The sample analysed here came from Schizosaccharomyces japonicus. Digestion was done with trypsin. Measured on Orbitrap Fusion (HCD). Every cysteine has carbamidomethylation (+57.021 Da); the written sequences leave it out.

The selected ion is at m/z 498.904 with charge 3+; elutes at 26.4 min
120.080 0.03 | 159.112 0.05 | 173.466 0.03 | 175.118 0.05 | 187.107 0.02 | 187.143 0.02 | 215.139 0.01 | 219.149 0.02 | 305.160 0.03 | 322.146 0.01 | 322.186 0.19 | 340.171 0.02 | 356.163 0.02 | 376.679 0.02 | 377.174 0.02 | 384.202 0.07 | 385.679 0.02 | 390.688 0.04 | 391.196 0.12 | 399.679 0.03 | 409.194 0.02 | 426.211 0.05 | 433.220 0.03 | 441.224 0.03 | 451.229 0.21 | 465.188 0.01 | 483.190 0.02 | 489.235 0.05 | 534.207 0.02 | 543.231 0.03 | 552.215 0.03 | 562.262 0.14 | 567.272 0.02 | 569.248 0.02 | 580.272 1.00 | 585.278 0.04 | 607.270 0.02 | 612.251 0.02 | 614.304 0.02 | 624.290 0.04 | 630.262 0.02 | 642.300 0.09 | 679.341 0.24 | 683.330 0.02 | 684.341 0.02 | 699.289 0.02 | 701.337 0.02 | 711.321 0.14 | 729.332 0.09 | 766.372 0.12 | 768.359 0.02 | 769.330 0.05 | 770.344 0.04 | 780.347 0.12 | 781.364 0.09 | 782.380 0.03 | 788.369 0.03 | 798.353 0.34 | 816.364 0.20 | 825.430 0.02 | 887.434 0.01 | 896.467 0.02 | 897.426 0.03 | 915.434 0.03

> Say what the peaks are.
F immonium	120.080
internal SV-CO	159.112
y1+	175.118
internal SV	187.107
a2+	219.149
y2-NH3+	305.160
y2+	322.186
y5++	340.171
b8-H2O++	356.163
b3+	384.202
b9-H2O++	399.679
y3-H2O+	433.220
b4+	441.224
y3+	451.229
y4-H2O+	562.262
b6-H2O+	567.272
y4+	580.272
b6+	585.278
a7+	614.304
b7-H2O+	624.290
b7+	642.300
y5+	679.341
a8+	701.337
b8-H2O+	711.321
b8+	729.332
y6+	766.372
a9+	788.369
b9-H2O+	798.353
b9+	816.364
a10+	887.434
b10-H2O+	897.426
b10+	915.434

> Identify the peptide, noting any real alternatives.
VFHGGSGSSVEEFR
Confidence: 99%

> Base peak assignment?
m/z 580.272 corresponds to y4+, i.e. the last 4 residues (EEFR), charge 1+.